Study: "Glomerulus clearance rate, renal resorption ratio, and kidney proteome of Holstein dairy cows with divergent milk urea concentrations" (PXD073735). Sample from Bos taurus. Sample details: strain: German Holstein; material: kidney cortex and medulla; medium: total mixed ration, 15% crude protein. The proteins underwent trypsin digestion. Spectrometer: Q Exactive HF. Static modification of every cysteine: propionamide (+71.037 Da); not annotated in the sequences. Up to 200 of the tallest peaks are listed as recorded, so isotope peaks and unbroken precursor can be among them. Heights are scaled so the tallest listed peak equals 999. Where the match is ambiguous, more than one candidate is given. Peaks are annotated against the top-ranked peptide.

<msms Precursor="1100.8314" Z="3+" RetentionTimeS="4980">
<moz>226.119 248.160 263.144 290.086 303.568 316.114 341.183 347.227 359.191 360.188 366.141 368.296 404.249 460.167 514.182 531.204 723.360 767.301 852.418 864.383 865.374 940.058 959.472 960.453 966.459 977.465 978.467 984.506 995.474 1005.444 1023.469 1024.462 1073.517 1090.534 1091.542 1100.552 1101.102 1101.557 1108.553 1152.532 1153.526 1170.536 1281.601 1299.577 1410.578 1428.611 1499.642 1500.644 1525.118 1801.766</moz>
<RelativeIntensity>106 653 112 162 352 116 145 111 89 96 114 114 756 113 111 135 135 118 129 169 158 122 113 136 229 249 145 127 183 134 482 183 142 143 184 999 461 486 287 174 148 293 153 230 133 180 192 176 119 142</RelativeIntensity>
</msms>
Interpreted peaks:
404.249  y4
248.160  y2
1023.469  y9
1170.536  y10
1108.553  b10
977.465  b9-H2O
1299.577  y11
966.459  y8
1499.642  y13
1091.542  b10-NH3
995.474  b9
1428.611  y12
1500.644  y13 isotope
1152.532  y10-H2O
864.383  b8-H2O
865.374  b8-NH3
1153.526  y10-H2O isotope
978.467  b9-H2O isotope
341.183  b4-H2O
1090.534  b10-H2O
723.360  y6
1005.444  y9-H2O
852.418  y7
316.114  int(DEA)
460.167  int(TNDE)
347.227  y3
359.191  b4
Rank 1: SGTIFDNFLITNDEAYAEEFGNETW(+31.99)GVTK
Estimated confidence: highly likely
Elemental formula: C147H210N34O53 | Explained intensity: 56% | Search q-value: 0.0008 | Protein: Calreticulin (CALR, P52193) | Residues: 323-351 | Neutral mass: 3299.472 Da | Residues the ladder does not order: S1-I4, F5-L9, T11-Y16, T24-W25, T28-K29